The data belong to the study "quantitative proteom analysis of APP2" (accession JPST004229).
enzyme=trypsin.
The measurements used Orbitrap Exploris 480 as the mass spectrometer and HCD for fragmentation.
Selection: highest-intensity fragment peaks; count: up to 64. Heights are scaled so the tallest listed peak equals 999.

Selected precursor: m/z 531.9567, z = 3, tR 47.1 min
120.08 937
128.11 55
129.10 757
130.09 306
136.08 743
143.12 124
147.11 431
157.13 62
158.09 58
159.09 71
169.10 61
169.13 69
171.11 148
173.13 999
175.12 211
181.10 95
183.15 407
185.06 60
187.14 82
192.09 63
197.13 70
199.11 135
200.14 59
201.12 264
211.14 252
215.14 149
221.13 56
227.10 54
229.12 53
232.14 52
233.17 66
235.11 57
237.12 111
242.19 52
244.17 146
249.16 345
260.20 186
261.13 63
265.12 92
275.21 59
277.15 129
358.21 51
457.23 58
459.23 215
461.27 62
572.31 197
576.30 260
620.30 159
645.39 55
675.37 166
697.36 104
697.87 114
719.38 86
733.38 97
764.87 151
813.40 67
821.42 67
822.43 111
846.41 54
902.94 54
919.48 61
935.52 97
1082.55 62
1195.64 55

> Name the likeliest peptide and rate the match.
{"SIPTIM[Oxidation]IFVN[Deamidated]GEKK": "99%"}

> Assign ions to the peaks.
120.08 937 immonium F
128.11 55 none
129.10 757 y1-H2O+
130.09 306 y1-NH3+
136.08 743 none
143.12 124 none
147.11 431 y1+
157.13 62 none
158.09 58 none
159.09 71 none
169.10 61 none
169.13 69 none
171.11 148 none
173.13 999 a2+
175.12 211 none
181.10 95 none
183.15 407 none
185.06 60 none
187.14 82 none
192.09 63 none
197.13 70 none
199.11 135 none
200.14 59 none
201.12 264 b2+
211.14 252 none
215.14 149 none
221.13 56 none
227.10 54 none
229.12 53 none
232.14 52 none
233.17 66 none
235.11 57 none
237.12 111 none
242.19 52 none
244.17 146 none
249.16 345 none
260.20 186 none
261.13 63 none
265.12 92 none
275.21 59 y2+
277.15 129 none
358.21 51 none
457.23 58 none
459.23 215 internal PTIM[Oxidation]
461.27 62 y4+
572.31 197 internal PTIM[Oxidation]I
576.30 260 y5+
620.30 159 none
645.39 55 none
675.37 166 y6+
697.36 104 y12++
697.87 114 none
719.38 86 internal PTIM[Oxidation]IF
733.38 97 none
764.87 151 none
813.40 67 none
821.42 67 none
822.43 111 y7+
846.41 54 none
902.94 54 none
919.48 61 none
935.52 97 y8+
1082.55 62 y9+
1195.64 55 y10+